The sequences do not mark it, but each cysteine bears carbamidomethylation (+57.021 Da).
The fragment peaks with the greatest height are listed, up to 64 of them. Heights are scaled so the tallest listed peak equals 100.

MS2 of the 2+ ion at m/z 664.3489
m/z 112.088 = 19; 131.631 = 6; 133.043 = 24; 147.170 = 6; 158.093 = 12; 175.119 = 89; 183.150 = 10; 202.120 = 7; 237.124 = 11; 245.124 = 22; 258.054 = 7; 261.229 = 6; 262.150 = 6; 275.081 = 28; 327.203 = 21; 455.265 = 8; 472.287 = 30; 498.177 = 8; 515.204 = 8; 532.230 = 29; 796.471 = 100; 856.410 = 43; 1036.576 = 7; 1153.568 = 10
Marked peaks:
175.119 → y1 +R
262.150 → y2 +S
472.287 → y4 +PI
796.471 → y7 +PVQ
275.081 → b2 +CN
532.230 → b4 +TR
856.410 → b7 +PVQ
1153.568 → b10 +PIS
158.093 → y1-NH3
245.124 → y2-NH3
455.265 → y4-NH3
258.054 → b2-NH3
515.204 → b4-NH3
133.043 → a1
112.088 → immonium R-NH3
Best candidate: CNTRPVQPISR (confidence 99%)
Mods: only the fixed ones
Calculated mass: 1326.6827 Da
Backbone bonds with an ion: 5 of 10
Precursor neutral mass: 1326.683 Da
Order not fixed by the main ion series: C1-N2, T3-R4, P5-Q7, P8-I9

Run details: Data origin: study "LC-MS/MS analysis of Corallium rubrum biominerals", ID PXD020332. Species sampled: Corallium rubrum. Sample details: material: sclerites; extract: insoluble organic matrix (acetic acid insoluble); setting: aquarium-cultured colonies, 18 °C seawater. Proteins were cut into peptides with trypsin. Measured on Q Exactive HF.